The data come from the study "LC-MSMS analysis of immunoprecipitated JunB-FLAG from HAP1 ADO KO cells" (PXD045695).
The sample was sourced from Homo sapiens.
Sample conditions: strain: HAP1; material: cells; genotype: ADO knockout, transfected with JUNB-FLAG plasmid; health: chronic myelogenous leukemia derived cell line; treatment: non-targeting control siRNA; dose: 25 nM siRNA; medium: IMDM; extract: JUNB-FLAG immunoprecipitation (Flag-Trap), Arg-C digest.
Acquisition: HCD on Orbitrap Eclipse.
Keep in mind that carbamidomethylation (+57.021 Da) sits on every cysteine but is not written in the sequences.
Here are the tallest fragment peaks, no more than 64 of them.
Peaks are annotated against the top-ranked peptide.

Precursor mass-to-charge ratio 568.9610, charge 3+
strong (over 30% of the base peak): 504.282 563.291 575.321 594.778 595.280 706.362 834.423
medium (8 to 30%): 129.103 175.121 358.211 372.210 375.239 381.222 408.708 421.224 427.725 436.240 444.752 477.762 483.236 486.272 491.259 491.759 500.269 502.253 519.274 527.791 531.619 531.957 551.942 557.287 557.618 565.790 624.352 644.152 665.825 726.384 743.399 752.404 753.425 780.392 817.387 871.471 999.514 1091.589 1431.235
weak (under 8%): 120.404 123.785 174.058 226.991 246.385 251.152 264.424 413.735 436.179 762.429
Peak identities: 175.121 [y1], 358.211 [y3-NH3], 372.210 [b6 2+], 375.239 [y3], 408.708 [y7-H2O 2+], 427.725 [b7-NH3 2+], 436.240 [b7 2+], 486.272 [y4-H2O], 491.259 [b8-H2O 2+], 491.759 [b8-NH3 2+], 500.269 [b8 2+], 504.282 [y4], 563.291 [prec-NH3 3+], 565.790 [b9 2+], 575.321 [y5], 665.825 [b11 2+], 706.362 [y6], 726.384 [b6-NH3], 780.392 [y13-NH3 2+], 834.423 [y7], 871.471 [b7]
Call: KERESLQQMAEVTR
Estimated confidence: 99%
Modifications: none; Elemental formula: C69H121N23O25S; Calculated mass: 1703.8625 Da; Precursor error: -0.8 ppm; Matched intensity: 50%; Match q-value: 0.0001; Species: Homo sapiens; Neutral mass: 1703.861 Da